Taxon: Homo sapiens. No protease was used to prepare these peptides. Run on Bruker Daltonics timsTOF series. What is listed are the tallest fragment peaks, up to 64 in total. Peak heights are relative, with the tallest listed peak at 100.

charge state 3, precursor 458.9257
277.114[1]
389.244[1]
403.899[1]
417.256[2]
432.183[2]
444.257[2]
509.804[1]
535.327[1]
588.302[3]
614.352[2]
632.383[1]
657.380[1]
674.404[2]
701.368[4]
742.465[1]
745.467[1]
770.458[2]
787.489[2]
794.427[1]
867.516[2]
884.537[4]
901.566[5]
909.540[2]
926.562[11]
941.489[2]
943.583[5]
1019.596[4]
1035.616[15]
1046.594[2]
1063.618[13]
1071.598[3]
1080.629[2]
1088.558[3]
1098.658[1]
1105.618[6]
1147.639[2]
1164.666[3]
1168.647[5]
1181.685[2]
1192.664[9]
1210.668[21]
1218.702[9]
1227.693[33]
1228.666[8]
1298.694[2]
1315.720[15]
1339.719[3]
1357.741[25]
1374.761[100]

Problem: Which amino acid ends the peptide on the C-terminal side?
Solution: Phenylalanine, i.e. F.

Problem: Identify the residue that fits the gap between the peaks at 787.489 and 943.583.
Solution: The difference is 156.094, which corresponds to arginine (R), residue mass 156.101.

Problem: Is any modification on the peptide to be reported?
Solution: Modifications to report: none.

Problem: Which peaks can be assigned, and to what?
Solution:
432.183	y3
701.368	y5
417.256	b3
674.404	b5
787.489	b6
943.583	b7
1080.629	b8
277.114	y2-18
941.489	y7-17
1088.558	y8-17
657.380	b5-17
770.458	b6-17
926.562	b7-17
1063.618	b8-17
1192.664	b9-17
1374.761	precursor

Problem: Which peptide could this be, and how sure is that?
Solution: RLFTRLRHEF
Match confidence: 0.99